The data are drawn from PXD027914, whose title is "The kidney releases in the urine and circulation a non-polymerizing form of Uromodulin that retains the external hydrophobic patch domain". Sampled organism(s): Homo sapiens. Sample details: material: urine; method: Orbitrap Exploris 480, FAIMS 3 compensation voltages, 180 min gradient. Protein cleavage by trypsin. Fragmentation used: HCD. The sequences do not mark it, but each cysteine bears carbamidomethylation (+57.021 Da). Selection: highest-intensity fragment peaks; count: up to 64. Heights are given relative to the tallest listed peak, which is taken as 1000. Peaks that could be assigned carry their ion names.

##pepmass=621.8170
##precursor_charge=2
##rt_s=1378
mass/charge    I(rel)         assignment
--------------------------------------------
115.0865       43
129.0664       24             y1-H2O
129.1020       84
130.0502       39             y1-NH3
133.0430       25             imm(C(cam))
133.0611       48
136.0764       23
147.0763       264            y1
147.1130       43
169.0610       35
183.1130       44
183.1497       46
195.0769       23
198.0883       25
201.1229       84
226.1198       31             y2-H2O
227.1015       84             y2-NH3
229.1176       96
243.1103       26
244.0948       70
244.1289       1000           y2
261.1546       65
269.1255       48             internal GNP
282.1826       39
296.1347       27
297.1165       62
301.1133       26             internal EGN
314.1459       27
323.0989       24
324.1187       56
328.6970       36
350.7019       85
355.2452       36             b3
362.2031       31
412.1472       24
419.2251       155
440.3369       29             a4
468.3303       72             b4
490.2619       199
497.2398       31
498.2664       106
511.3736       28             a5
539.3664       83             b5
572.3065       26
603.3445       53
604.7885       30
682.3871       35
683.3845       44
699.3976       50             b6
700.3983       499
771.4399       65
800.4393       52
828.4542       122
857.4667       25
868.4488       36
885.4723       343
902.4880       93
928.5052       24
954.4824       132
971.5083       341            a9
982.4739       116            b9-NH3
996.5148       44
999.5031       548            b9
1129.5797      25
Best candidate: RVVIACEGNPQ
Assignment confidence: high, 99%
Close rivals: none
Modified residues: only the fixed ones | Precursor mass error: +0.6 ppm | Matched intensity: 46% | Backbone bonds with an ion: 6 of 10 | Protein: Ribonuclease 4 (RNASE4, P34096) | Location: 130-140 | Species: Homo sapiens | Neutral mass: 1241.619 Da | Peptide ends: one end was not made by the enzyme